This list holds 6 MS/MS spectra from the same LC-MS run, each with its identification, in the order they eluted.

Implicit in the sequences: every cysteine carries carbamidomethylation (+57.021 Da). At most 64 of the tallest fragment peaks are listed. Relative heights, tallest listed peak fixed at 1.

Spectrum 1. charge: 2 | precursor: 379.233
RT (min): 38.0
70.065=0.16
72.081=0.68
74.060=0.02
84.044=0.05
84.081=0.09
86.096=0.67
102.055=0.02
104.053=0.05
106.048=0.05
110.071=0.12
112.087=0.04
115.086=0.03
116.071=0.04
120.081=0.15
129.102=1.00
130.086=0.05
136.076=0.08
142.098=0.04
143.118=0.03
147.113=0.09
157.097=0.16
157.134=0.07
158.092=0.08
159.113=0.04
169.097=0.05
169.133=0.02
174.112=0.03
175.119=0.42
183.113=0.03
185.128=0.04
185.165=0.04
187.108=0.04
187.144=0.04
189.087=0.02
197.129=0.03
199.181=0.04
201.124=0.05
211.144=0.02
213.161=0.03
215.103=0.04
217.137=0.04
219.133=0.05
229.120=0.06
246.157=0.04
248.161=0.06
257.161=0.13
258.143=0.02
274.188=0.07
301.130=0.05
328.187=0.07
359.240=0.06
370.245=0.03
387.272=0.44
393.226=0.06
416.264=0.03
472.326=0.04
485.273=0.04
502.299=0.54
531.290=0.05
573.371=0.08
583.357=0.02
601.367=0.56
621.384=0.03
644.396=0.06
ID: GVVDIVR, confident, 99%
Monoisotopic mass: 756.4494 Da
Share of listed intensity explained: 71%
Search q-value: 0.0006
What each peak is: 129.102 [a2] | 72.081 [imm V] | 86.096 [imm L/I] | 601.367 [y5] | 502.299 [y4] | 387.272 [y3] | 175.119 [y1] | 157.097 [b2] | 257.161 [y2-NH3] | 158.092 [y1-NH3] | 274.188 [y2] | 328.187 [int(VDI)] | 229.120 [int(DI)] | 201.124 [int(DI-CO)] | 187.108 [int(VD-CO)] | 215.103 [int(VD)] | 485.273 [y4-NH3] | 185.165 [int(IV-CO)] | 112.087 [imm R-NH3] | 213.161 [int(IV)] | 370.245 [y3-NH3] | 583.357 [y5-H2O]

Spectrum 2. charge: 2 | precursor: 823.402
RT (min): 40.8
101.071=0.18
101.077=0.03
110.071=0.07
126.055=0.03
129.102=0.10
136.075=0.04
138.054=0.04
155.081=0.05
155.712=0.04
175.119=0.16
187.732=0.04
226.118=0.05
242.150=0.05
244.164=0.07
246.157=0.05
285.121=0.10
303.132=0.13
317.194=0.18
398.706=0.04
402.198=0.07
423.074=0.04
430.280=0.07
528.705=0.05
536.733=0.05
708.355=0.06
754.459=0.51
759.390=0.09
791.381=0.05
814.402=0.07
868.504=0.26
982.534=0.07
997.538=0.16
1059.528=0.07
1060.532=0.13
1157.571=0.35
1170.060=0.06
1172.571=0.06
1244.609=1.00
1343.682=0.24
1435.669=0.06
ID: SSQVSCENPNLIAAR, confident, 99%
Monoisotopic mass: 1644.7890 Da
Share of listed intensity explained: 71%
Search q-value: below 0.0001
What each peak is: 1244.609 [y11] | 754.459 [y7] | 1157.571 [y10] | 868.504 [y8] | 1343.682 [y12] | 101.071 [imm Q] | 317.194 [y3] | 997.538 [y9] | 175.119 [y1] | 303.132 [b3] | 285.121 [b3-H2O] | 814.402 [precursor-H2O++] | 430.280 [y4] | 402.198 [b4] | 246.157 [y2]

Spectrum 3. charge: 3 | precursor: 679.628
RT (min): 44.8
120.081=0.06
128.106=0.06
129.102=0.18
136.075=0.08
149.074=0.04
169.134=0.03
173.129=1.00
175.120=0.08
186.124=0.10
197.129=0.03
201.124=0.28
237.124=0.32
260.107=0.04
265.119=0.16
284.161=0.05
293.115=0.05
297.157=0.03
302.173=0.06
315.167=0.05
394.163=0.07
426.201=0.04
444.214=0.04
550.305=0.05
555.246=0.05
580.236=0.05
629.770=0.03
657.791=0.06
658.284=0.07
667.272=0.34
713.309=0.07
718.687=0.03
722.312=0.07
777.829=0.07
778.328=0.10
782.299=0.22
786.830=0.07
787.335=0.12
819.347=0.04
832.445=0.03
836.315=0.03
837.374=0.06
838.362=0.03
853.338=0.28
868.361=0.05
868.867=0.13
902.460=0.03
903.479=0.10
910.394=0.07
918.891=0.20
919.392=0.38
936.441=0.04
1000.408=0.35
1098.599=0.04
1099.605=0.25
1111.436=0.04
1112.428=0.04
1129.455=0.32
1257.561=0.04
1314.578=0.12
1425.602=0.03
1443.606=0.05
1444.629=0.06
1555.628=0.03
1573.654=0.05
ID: TVTYEEGKEFADSCNMR, confident, 99%
Monoisotopic mass: 2035.8615 Da
Share of listed intensity explained: 78%
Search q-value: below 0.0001
What each peak is: 173.129 [a2] | 919.392 [y15++ 13C] | 1000.408 [y8] | 667.272 [y5] | 1129.455 [y9] | 237.124 [int(TY-CO)] | 201.124 [b2] | 853.338 [y7] | 782.299 [y6] | 918.891 [y15++] | 265.119 [int(TY)] | 787.335 [y13++ 13C] | 1314.578 [y11] | 778.328 [y13-NH3++] | 186.124 [int(GK)] | 175.120 [y1] | 136.075 [imm Y] | 713.309 [y12-H2O++] | 777.829 [y13-H2O++] | 722.312 [y12++] | 394.163 [int(TYE)] | 786.830 [y13++] | 302.173 [b3] | 120.081 [imm F] | 657.791 [y11++] | 293.115 [int(YE)] | 1443.606 [y12] | 580.236 [y4] | 284.161 [b3-H2O] | 868.361 [y14++] | 315.167 [int(EGK)] | 1257.561 [y10] | 1112.428 [y9-NH3] | 444.214 [int(EEGK)] | 1111.436 [y9-H2O] | 1425.602 [y12-H2O] | 297.157 [int(EGK-H2O)] | 1555.628 [y13-NH3] | 836.315 [y7-NH3]

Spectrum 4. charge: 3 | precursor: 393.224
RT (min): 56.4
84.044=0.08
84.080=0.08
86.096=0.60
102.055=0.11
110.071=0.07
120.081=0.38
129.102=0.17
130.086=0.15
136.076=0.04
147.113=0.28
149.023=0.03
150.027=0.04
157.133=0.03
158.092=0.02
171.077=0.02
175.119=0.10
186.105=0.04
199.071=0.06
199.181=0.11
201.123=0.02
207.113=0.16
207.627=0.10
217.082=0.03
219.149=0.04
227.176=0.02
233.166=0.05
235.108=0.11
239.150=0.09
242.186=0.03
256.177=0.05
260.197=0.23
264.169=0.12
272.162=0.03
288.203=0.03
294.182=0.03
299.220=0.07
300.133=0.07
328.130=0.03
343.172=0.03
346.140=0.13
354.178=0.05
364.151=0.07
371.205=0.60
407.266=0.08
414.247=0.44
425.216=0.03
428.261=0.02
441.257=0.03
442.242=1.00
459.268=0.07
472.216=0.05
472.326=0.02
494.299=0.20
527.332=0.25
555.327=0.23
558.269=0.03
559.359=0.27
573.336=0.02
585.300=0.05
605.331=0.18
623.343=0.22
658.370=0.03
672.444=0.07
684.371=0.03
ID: VRDAIESFLK, confident, 99%
Monoisotopic mass: 1176.6503 Da
Share of listed intensity explained: 78%
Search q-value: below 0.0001
What each peak is: 442.242 [b4] | 371.205 [b3] | 86.096 [imm L/I] | 414.247 [a4] | 120.081 [b2-NH3++] | 147.113 [y1] | 527.332 [a5] | 555.327 [b5] | 260.197 [y2] | 623.343 [y5] | 494.299 [y4] | 605.331 [y5-H2O] | 129.102 [y1-H2O] | 207.113 [int(SF-CO)] | 130.086 [y1-NH3] | 346.140 [int(ESF-H2O)] | 102.055 [imm E] | 235.108 [int(SF)] | 239.150 [b2-NH3] | 407.266 [y3] | 84.044 [imm E-H2O] | 84.080 [imm K-NH3] | 364.151 [int(ESF)] | 199.071 [int(ES-H2O)] | 256.177 [b2] | 354.178 [b3-NH3] | 186.105 [b3++] | 425.216 [b4-NH3] | 684.371 [b6] | 217.082 [int(ES)] | 242.186 [y2-H2O] | 343.172 [int(RDA)]

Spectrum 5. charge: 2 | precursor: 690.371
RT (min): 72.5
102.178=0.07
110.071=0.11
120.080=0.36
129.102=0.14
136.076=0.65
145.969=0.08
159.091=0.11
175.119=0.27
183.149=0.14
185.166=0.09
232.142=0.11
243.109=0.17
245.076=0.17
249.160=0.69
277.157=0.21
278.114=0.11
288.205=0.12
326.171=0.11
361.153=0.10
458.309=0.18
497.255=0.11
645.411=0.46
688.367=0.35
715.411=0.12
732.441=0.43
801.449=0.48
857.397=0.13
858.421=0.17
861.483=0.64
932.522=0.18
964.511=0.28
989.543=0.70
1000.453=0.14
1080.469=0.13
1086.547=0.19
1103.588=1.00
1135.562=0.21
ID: LYNGAESPIFLR, confident, 99%
Monoisotopic mass: 1378.7245 Da
Share of listed intensity explained: 63%
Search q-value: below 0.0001
What each peak is: 1103.588 [y10] | 989.543 [y9] | 249.160 [a2] | 136.076 [imm Y] | 861.483 [y7] | 645.411 [y5] | 732.441 [y6] | 120.080 [imm F] | 175.119 [y1] | 277.157 [b2] | 932.522 [y8] | 243.109 [int(NGA)] | 288.205 [y2] | 715.411 [y6-NH3] | 278.114 [int(YN)]

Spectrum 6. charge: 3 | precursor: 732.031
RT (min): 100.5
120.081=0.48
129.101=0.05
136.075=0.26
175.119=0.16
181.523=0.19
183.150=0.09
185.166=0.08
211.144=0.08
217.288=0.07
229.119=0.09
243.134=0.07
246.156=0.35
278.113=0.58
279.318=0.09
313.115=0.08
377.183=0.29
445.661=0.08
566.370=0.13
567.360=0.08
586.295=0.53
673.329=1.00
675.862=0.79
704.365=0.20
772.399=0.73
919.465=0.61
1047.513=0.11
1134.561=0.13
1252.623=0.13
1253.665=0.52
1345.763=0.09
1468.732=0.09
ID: YNVVDLLENSQFVSPQDAR, confident, 99%
Monoisotopic mass: 2193.0702 Da
Share of listed intensity explained: 68%
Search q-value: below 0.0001
What each peak is: 673.329 [y6] | 772.399 [y7] | 919.465 [y8] | 278.113 [b2] | 586.295 [y5] | 120.081 [imm F] | 246.156 [y2] | 377.183 [b3] | 136.075 [imm Y] | 704.365 [b6] | 175.119 [y1] | 1134.561 [y10] | 1047.513 [y9] | 229.119 [int(DL)] | 243.134 [int(LE)]

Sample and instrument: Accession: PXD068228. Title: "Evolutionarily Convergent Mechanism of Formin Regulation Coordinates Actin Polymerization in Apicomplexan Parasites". The origin of the sample is Toxoplasma gondii ME49. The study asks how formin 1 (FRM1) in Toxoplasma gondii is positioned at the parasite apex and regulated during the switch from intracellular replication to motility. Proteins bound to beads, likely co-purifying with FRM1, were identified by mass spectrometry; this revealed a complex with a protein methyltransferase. Bead-bound proteins boiled in reducing buffer, partly separated on 12% Bis-Tris gel, Coomassie-stained, excised, reduced, alkylated, trypsin-digested in gel; 2 h C18 nanoLC on Orbitrap Eclipse, data-dependent HCD MS2. Sample details: strain: ME49; extract: in-gel tryptic digest. The proteins had been digested by trypsin. MS instrument: Orbitrap Eclipse.